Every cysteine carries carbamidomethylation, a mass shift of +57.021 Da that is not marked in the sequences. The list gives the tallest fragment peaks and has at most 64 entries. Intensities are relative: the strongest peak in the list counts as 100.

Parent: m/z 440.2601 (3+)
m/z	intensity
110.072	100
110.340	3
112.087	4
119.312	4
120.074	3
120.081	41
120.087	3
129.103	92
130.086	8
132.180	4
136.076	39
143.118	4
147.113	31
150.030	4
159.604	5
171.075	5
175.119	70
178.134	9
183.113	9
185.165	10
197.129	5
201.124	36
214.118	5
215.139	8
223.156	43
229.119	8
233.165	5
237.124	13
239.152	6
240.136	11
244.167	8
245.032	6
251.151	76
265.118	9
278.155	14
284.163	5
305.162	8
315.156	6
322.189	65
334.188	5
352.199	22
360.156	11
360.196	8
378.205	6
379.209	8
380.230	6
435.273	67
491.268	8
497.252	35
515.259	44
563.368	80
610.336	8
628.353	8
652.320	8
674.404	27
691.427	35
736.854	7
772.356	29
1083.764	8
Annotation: {"y1": 175.119, "y2": 322.189, "y3": 435.273, "y4": 563.368, "y5": 691.427, "b2": 251.151, "b3": 352.199, "b4": 515.259, "b5": 628.353, "y2-NH3": 305.162, "y5-NH3": 674.404, "b3-H2O": 334.188, "b4-H2O": 497.252, "b5-H2O": 610.336, "a2": 223.156, "int(LT-H2O)": 197.129, "int(LT)": 215.139, "int(TY-CO)": 237.124, "int(TY)": 265.118, "int(LTY-H2O)": 360.196, "int(LTY)": 378.205, "imm(H)": 110.072, "imm(R-NH3)": 112.087, "imm(F)": 120.081, "imm(Y)": 136.076}
ID: HLTYIQKIFR (firm)
Theoretical neutral mass: 1317.7557 Da
Precursor mass error: +2.1 ppm
Share of listed intensity explained: 68%
Protein: Peroxisomal acyl-coenzyme A oxidase 3 (ACOX3, O15254)
Residues: 140-149
Species: Homo sapiens
Measured neutral mass: 1317.758 Da
Order not shown by the fragments: H1-L2

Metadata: The analysed material came from Homo sapiens. Protease: trypsin. Fragment ions were generated by HCD.